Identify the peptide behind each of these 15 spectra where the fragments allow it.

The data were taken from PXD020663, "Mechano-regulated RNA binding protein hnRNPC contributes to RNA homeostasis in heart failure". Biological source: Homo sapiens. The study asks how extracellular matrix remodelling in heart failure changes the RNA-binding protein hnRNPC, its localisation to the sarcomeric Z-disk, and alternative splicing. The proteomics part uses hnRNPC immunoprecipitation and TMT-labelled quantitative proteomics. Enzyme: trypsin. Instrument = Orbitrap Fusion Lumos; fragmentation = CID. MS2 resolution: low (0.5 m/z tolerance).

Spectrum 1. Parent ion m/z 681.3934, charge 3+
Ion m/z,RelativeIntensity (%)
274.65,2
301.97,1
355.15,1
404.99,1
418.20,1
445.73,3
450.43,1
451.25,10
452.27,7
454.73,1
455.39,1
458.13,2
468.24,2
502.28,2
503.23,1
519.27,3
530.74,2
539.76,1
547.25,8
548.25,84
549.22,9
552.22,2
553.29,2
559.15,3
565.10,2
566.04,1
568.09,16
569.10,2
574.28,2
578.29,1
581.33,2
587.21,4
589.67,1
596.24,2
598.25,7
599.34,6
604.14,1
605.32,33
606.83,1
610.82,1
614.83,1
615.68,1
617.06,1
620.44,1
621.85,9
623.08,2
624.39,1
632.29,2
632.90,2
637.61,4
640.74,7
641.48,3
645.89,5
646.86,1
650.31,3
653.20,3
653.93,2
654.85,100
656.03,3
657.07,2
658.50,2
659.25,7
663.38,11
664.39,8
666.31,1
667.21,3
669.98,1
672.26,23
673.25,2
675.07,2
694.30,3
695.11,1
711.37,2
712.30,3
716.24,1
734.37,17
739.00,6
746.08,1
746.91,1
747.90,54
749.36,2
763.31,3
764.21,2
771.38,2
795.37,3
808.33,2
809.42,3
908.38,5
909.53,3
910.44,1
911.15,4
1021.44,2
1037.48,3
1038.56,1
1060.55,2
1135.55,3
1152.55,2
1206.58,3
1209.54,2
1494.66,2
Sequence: [TMTpro]-YILTIEN[Deamidated]GVGEPK[TMTpro], 0.98
Order taken from the database: G10-E11
Peak annotations:
654.85,b9(2+)
548.25,y2
747.90,b11(2+)
605.32,b8(2+)
734.37,y4
568.09,y8(2+) or b7-18(2+)
451.25,y1
549.22,y2 iso1
659.25,y3-18
908.38,b5
645.89,b9-18(2+)
1037.48,b6
519.27,b6(2+)
694.30,b3
795.37,b4
445.73,y6(2+)
909.53,b5 iso1
1135.55,b7-17
274.65,y2(2+)
1209.54,b8
1494.66,b11
468.24,b1
581.33,b2
1038.56,b6 iso1
695.11,b3 iso1

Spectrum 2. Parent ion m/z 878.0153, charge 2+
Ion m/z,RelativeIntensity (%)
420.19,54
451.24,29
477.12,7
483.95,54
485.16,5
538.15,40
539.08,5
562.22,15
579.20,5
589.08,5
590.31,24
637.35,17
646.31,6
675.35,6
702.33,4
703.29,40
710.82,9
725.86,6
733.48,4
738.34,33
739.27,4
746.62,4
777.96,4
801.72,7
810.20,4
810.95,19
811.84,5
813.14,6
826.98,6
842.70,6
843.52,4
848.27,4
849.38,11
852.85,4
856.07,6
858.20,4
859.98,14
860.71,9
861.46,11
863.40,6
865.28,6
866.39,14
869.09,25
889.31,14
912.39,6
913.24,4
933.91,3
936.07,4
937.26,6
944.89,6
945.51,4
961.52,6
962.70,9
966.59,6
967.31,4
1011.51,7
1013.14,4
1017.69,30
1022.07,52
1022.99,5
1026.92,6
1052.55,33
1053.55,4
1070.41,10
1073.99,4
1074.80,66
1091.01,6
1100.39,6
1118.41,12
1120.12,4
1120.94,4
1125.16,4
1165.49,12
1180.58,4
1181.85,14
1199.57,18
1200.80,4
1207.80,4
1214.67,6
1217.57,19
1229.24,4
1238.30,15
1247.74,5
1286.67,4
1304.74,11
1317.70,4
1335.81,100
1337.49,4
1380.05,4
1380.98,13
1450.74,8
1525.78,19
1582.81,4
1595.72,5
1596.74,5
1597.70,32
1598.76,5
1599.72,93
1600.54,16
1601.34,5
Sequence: [TMTpro]-N[Deamidated]GILWQTVSK[TMTpro], 0.99
Order taken from the database: none
Peak annotations:
1335.81,y9
420.19,b1
538.15,y2
703.29,b4
1052.55,y6
738.34,y4
1017.69,b6
451.24,y1
869.09,prec-18(2+)
590.31,b3
1217.57,b8
1199.57,b8-18
637.35,y3
562.22,a3
889.31,b5
866.39,y5
1165.49,y7
1118.41,b7
861.46,a5
849.38,y5-17
1304.74,b9
477.12,b2
675.35,a4
539.08,y2 iso1
1053.55,y6 iso1
1286.67,b9-18
739.27,y4 iso1
1317.70,y9-18

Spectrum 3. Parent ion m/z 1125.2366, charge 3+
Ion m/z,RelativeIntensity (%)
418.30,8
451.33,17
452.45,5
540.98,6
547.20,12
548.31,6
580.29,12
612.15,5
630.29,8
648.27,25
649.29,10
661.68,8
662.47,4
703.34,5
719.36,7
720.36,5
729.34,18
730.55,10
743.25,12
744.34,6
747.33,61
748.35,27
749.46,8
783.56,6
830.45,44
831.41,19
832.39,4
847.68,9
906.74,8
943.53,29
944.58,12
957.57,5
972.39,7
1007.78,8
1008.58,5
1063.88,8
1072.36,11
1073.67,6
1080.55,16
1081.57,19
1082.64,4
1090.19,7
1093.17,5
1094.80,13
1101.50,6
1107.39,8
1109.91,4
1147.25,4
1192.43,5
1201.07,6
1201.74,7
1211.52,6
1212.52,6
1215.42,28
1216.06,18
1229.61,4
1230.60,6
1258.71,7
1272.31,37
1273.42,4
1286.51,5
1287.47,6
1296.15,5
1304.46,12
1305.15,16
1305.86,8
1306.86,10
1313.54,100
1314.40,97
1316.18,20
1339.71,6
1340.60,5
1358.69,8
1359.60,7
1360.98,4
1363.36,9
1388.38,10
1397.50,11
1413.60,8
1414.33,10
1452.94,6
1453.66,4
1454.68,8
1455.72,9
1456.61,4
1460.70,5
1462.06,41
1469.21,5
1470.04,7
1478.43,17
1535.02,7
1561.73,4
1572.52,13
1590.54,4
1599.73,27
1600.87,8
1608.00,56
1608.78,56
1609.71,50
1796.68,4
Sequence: [TMTpro]-LETVPGAQEETTTQQ[Deamidated]DQMHLSYEK[TMTpro] selected as M+1, 0.30; alternatively [TMTpro]-LETVPGAQEETTTQQDQ[Deamidated]MHLSYEK[TMTpro] selected as M+1, 0.30; alternatively [TMTpro]-LETVPGAQEETTTQ[Deamidated]QDQMHLSYEK[TMTpro] selected as M+1, 0.25; alternatively [TMTpro]-LETVPGAQ[Deamidated]EETTTQQDQMHLSYEK[TMTpro] selected as M+1, 0.05
Peak annotations (top candidate):
1313.54,y20(2+)
747.33,b4
830.45,y4
1462.06,b23(2+)
1272.31,b20(2+)
943.53,y5
1215.42,b19(2+)
748.35,b4 iso1
648.27,b3
1081.57,b17(2+)
729.34,b4-18
451.33,y1
1478.43,y23(2+)
1080.55,y6
580.29,y2
547.20,b2
1397.50,b22(2+)
1072.36,y15(2+) or b17-18(2+)
649.29,b3 iso1
1388.38,b22-18(2+)
1306.86,b21-18(2+)
1455.72,y9 iso1
1363.36,y21(2+)
1454.68,y9
1358.69,b10
1413.60,y22(2+)
630.29,b3-18
418.30,b1
1359.60,b10 iso1
1201.07,y17(2+)
1339.71,y8
1211.52,y7
1469.21,y23-18(2+)
957.57,y13(2+)
452.45,y1 iso1
1229.61,b9

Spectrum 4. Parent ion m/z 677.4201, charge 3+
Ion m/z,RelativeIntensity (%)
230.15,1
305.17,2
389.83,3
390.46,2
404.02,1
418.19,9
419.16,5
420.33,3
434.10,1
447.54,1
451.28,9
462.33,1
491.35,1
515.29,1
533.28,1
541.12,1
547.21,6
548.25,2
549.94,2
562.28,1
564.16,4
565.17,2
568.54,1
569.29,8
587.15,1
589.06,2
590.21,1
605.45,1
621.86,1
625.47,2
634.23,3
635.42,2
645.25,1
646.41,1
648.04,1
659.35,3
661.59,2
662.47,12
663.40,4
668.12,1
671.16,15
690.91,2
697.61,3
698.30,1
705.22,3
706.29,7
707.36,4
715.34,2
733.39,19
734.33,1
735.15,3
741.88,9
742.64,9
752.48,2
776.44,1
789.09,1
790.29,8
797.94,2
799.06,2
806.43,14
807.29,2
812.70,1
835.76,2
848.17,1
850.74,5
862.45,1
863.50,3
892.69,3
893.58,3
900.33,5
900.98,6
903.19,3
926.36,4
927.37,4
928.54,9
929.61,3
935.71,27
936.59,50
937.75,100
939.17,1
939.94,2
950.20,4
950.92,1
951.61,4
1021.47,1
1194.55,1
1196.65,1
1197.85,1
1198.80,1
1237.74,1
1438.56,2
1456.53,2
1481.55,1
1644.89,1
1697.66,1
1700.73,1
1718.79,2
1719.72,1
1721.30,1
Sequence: [TMTpro]-IEGTK[TMTpro]GEAALK[TMTpro] selected as M+1, 0.99
Order taken from the database: G3-T4, G6-E7
Peak annotations:
733.39,b9(2+)
671.16,prec-18(3+)
806.43,y10(2+)
662.47,b7(2+)
741.88,y9(2+)
451.28,y1
418.19,b1 or y5(2+)
569.29,b5(2+)
706.29,y4
547.21,b2
564.16,y2
707.36,y4 iso1
705.22,b4
548.25,b2 iso1
565.17,y2 iso1

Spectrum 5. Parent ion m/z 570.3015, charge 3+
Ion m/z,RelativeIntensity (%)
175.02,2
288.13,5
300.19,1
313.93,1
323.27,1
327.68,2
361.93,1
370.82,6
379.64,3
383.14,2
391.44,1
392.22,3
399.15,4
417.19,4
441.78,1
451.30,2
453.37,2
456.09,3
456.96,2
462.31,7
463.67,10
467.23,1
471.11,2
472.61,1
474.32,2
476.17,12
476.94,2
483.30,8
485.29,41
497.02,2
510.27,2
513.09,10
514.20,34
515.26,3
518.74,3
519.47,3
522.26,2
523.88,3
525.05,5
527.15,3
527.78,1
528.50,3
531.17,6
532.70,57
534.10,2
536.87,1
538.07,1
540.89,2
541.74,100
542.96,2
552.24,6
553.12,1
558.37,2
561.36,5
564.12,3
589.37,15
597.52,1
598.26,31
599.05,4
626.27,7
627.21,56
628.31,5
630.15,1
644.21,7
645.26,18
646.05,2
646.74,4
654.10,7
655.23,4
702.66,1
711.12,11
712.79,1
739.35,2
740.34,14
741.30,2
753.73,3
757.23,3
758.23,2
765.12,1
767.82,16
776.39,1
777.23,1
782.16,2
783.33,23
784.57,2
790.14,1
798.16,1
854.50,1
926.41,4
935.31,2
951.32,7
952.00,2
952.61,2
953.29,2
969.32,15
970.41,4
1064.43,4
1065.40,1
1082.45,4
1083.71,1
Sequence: unassigned

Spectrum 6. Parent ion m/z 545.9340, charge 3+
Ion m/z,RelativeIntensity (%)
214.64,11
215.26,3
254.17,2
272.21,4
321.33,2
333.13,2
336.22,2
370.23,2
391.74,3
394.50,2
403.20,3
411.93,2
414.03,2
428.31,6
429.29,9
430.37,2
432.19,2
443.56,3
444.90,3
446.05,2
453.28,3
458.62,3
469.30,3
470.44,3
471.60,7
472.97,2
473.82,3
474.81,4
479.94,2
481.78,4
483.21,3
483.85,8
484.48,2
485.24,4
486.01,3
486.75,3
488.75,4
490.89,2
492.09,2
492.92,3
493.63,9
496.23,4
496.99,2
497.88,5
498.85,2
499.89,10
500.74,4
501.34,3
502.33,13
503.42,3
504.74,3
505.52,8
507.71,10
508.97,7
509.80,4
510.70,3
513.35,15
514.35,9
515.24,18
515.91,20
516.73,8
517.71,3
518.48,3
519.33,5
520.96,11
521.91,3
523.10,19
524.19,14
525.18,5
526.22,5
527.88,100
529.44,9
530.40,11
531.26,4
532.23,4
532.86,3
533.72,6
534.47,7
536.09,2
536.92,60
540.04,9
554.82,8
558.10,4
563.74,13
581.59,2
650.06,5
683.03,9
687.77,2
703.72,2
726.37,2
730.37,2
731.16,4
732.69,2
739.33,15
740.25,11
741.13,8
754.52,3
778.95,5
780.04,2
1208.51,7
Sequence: [TMTpro]-SEEEGEQDRPR, 0.75
Peak annotations:
214.64,y3(2+)
429.29,y7(2+)
683.03,b9(2+)
540.04,prec-18(3+)
493.63,y8(2+)
1208.51,b8
428.31,y3
336.22,y5(2+)

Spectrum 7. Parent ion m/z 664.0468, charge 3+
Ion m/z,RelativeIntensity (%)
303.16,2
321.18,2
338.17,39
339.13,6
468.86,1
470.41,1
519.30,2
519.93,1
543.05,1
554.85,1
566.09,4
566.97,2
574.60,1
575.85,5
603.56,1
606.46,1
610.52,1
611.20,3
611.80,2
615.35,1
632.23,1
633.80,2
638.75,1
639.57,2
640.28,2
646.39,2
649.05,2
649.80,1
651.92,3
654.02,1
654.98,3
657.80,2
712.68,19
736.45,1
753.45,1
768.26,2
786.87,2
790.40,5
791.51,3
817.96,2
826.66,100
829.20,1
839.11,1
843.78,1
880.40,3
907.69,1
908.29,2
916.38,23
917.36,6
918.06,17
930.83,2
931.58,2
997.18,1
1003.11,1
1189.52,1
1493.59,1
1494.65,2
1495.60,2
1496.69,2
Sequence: [TMTpro]-K[TMTpro]AQTLASDLDYR selected as M+1, 0.99
Order taken from the database: K1-L5, L9-D10, Y11-R12
Peak annotations:
826.66,b10(2+)
338.17,y2
712.68,b8(2+)
575.85,b5(2+)
790.40,b2-18
566.09,y4
654.98,b7(2+)
611.20,b6(2+)
768.26,y6
566.97,y4 iso1

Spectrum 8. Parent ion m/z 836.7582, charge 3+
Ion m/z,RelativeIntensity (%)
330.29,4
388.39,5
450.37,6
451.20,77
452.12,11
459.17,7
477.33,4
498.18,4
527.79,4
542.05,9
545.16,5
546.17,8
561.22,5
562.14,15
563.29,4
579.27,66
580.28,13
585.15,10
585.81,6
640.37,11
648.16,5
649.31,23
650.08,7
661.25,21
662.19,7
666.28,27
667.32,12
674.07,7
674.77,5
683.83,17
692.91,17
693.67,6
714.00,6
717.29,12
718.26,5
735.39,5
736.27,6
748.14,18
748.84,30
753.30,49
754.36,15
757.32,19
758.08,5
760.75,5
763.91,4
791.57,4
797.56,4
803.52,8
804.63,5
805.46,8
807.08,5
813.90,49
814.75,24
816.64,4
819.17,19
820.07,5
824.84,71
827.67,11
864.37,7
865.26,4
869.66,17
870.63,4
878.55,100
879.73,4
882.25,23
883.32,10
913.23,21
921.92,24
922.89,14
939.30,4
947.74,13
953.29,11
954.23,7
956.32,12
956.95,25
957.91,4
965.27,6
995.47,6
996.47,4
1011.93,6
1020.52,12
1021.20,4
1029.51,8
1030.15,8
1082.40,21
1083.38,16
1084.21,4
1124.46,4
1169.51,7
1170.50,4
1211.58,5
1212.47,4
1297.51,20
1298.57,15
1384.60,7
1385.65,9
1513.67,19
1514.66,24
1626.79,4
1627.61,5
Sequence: [TMTpro]-QK[Succinyl]YEESQSELESSQK[TMTpro], 0.90
Order taken from the database: Q1-K2, Y3-E4
Peak annotations:
878.55,b11(2+)
451.20,y1
579.27,y2
753.30,y4
813.90,b10(2+)
666.28,y3
921.92,b12(2+)
882.25,y5
649.31,b7(2+) or y3-17
1082.40,b5
661.25,b2
1297.51,b7
1513.67,b9
757.32,b9(2+)
748.14,b9-18(2+)
683.83,b8-18(2+)
692.91,b8(2+)
1083.38,b5 iso1
1298.57,b7 iso1
754.36,y4 iso1
580.28,y2 iso1
1020.52,b14-18(2+)
667.32,y3 iso1
956.32,b13-18(2+)
452.12,y1 iso1
953.29,b4
640.37,b7-18(2+)
883.32,y5 iso1
585.15,b6(2+)
1384.60,b8
954.23,b4 iso1
1169.51,b6
864.37,y5-18
662.19,b2 iso1
995.47,y6
965.27,b13(2+)
736.27,y4-17
714.00,y10(2+)
561.22,y2-18
1211.58,y8
1627.61,b10 iso1
735.39,y4-18
1626.79,b10
996.47,y6 iso1
477.33,b4(2+)
1170.50,b6 iso1
865.26,y5-18 iso1
1212.47,y8 iso1
498.18,y6(2+)
1124.46,y7

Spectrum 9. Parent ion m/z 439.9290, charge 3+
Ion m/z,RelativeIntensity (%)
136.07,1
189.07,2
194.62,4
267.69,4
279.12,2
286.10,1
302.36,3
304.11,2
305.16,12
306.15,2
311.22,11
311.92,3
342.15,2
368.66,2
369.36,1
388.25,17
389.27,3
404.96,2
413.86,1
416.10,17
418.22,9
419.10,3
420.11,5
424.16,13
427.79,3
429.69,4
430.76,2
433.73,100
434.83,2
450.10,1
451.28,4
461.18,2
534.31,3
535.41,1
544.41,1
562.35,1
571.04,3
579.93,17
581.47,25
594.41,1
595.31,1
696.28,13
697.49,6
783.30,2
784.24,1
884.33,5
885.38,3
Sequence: [TMTpro]-QTSSGTK[TMTpro] selected as M+1, 0.90
Order taken from the database: T2-S3, G5-T6
Peak annotations:
696.28,y4
305.16,y3(2+)
311.22,b3(2+)
884.33,y6
451.28,y1
885.38,y6 iso1

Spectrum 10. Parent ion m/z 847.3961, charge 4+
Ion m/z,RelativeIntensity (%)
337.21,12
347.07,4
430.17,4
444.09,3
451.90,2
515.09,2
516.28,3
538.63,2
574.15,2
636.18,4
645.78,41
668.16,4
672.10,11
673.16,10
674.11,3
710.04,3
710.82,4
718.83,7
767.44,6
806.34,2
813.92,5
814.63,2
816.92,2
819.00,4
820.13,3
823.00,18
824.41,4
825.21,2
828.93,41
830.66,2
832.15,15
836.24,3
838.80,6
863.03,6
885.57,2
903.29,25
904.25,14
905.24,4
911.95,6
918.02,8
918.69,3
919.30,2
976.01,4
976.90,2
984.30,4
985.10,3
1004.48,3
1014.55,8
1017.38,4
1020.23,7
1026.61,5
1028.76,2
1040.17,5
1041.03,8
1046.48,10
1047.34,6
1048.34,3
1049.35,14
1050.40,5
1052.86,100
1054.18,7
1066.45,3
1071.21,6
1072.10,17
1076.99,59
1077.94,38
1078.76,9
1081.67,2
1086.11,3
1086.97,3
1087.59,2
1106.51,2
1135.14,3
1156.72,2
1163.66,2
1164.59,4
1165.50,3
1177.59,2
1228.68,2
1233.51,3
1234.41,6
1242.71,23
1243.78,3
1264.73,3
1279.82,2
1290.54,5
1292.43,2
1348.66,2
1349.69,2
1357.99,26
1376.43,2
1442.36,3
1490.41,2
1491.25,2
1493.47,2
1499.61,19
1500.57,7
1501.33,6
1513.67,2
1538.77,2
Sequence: [TMTpro]-RPDGEGC[Carbamidomethyl]VDENEC[Carbamidomethyl]QTK[TMTpro]PGIC[Carbamidomethyl]EN[Deamidated]GR, 0.95
Order taken from the database: R1-D3, G4-V8, E10-E12, C13-K16, G18-I19, C20-E21, G23-R24
Peak annotations:
1052.86,b22(3+)
828.93,b16(3+)
645.78,b9(2+)
1357.99,y21(2+)
903.29,y8
1242.71,b16(2+)
832.15,b12(2+)
904.25,y8 iso1
1049.35,y15(2+)
337.21,b3(2+)
918.02,b19(3+)
863.03,y12(2+)
1290.54,b9
347.07,y3
636.18,y5
1106.51,y16(2+)
806.34,y7

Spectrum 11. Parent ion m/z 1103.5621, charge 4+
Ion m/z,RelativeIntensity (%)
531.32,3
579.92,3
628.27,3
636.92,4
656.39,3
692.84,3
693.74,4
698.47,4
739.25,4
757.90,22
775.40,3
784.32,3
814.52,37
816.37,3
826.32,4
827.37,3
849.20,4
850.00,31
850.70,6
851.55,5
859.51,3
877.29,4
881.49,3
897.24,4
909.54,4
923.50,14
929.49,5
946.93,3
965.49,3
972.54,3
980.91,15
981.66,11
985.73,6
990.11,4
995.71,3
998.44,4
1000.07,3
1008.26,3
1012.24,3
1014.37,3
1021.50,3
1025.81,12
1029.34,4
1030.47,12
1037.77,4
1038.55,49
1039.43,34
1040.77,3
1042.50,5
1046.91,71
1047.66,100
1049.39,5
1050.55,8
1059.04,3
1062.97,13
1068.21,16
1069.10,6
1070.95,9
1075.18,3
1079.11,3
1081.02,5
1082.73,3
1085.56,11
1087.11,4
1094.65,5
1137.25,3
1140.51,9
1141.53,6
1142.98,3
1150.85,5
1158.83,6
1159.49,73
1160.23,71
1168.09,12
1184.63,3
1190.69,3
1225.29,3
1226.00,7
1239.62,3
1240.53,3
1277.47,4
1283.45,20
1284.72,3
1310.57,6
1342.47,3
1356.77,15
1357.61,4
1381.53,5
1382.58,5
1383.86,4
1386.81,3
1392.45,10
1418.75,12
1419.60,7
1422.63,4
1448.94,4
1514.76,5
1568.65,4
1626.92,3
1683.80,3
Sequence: [TMTpro]-YK[TMTpro]EENIELAFDDLEPPTDDSVAAVDQASHQSLVR selected as M+1, 0.99
Order taken from the database: Y1-E7, L13-A22, Q26-A27, S28-R34
Peak annotations:
1046.91,y20(2+) or y29(3+)
1038.55,b12(2+)
814.52,b8(2+)
850.00,b9(2+)
757.90,b7(2+)
1283.45,y24(2+)
980.91,b11(2+)
1356.77,y25(2+)
923.50,b10(2+)
1168.09,y22(2+)
1025.81,y9
1392.45,y26(2+)
1140.51,y10
1310.57,y12
1141.53,y10 iso1
1514.76,b7
826.32,y7
1239.62,y11
1240.53,y11 iso1

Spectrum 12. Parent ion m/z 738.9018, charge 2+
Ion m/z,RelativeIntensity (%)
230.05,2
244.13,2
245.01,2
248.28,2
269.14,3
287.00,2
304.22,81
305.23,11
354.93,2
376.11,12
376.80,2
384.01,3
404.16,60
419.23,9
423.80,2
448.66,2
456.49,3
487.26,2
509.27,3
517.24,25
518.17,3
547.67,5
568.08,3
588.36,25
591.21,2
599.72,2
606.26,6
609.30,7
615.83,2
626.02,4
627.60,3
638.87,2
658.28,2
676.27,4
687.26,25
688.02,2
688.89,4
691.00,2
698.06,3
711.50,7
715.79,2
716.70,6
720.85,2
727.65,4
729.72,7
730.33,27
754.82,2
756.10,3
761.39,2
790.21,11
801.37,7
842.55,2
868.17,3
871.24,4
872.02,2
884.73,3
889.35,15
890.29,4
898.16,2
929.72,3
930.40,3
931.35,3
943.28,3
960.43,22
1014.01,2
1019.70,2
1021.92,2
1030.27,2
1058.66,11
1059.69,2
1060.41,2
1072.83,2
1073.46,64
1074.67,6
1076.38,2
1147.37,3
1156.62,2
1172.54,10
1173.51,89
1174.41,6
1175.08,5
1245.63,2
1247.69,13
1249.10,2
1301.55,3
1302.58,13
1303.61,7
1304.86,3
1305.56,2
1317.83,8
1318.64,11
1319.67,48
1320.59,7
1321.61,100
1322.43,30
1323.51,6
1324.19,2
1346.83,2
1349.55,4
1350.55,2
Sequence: [TMTpro]-VLAVNQEN[Deamidated]ER, 0.99
Order taken from the database: Q6-E7
Peak annotations:
1173.51,b8
304.22,y2
1073.46,y9
404.16,b1
588.36,b3
687.26,b4
517.24,b2
960.43,y8
889.35,y7
1302.58,b9
376.11,a1
790.21,y6
1058.66,b7
419.23,y3
801.37,b5
1303.61,b9 iso1
1174.41,b8 iso1
871.24,y7-18
676.27,y5
890.29,y7 iso1
943.28,y8-17
518.17,b2 iso1
658.28,y5-18
1059.69,b7 iso1
1156.62,b8-17

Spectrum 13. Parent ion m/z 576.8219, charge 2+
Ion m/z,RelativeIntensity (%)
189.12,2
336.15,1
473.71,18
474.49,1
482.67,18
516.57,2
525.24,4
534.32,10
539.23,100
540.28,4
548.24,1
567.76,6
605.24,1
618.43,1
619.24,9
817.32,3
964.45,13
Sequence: [TMTpro]-GWAPTFLG, 0.99
Order taken from the database: G1-W2, P4-T5, L7-G8
Peak annotations:
964.45,b6
534.32,y5
619.24,b3
567.76,prec-18(2+)
817.32,b5
189.12,y2
548.24,b2
605.24,y6
336.15,y3

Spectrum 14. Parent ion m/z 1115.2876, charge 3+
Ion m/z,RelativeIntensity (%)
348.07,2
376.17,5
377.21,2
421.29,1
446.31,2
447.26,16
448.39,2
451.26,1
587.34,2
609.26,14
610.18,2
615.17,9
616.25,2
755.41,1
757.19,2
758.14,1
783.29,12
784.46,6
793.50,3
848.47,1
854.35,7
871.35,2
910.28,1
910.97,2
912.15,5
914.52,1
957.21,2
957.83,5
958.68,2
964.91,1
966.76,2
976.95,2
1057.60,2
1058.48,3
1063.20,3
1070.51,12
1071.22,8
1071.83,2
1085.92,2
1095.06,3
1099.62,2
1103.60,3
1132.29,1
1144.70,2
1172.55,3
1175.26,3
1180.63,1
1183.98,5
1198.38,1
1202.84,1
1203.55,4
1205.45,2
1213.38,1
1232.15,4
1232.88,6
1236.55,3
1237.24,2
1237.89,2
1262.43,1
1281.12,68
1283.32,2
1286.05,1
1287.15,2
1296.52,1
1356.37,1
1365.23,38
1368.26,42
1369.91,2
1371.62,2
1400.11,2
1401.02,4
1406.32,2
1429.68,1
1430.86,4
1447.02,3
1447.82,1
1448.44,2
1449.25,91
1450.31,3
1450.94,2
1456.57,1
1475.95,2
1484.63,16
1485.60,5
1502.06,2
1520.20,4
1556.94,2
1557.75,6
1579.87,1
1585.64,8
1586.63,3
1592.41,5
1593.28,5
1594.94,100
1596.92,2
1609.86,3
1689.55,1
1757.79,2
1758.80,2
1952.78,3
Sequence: [TMTpro]-AAPAPAPPPEPERPK[TMTpro]EVEFDASK[TMTpro] selected as M+1, 0.99
Order taken from the database: P3-A4, P5-A6, P8-E10, P11-R13, P14-E16, V17-E18, F19-D20, A21-K23
Peak annotations:
1449.25,y21(2+)
1281.12,y17(2+)
1365.23,y19(2+)
1484.63,y22(2+)
447.26,b2
609.26,y3
1070.51,y13(2+)
783.29,b6
615.17,b4
1585.64,b13
784.46,b6 iso1
376.17,b1
1203.55,b10
1232.15,y16(2+)
793.50,b13(2+)
1586.63,b13 iso1
1236.55,b18(2+)
1099.62,y7
1757.79,y10
610.18,y3 iso1
348.07,a1
1758.80,y10 iso1
616.25,b4 iso1
377.21,b1 iso1
448.39,b2 iso1

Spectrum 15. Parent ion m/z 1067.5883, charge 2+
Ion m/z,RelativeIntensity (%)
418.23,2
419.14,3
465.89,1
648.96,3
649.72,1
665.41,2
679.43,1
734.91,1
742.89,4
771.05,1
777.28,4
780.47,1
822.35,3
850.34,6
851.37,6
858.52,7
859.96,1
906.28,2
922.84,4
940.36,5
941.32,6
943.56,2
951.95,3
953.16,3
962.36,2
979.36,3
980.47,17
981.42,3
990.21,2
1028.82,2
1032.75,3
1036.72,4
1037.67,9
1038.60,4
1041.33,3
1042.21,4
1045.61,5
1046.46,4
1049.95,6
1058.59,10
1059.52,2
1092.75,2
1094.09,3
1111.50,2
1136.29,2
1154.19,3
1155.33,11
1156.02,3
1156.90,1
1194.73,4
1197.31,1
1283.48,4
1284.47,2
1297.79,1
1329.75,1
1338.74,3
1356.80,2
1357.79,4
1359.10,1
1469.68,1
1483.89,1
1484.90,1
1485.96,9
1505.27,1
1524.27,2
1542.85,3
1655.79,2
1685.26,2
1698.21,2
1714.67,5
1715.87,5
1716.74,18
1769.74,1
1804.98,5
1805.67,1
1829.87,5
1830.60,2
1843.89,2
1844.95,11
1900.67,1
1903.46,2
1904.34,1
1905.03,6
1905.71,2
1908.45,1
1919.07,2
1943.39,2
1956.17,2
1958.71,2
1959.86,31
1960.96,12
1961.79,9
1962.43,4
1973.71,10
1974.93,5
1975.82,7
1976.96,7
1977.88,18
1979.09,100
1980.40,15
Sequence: [TMTpro]-IK[TMTpro]ELTYQTEEDR selected as M+1, 0.99
Order taken from the database: E3-L4, Q7-E9, E10-D11
Peak annotations:
980.47,b11(2+)
940.36,y7
777.28,y6
1283.48,y10
1338.74,b6-18
1041.33,y8
419.14,y3
418.23,b1
1092.75,b4
1356.80,b6
1284.47,y10 iso1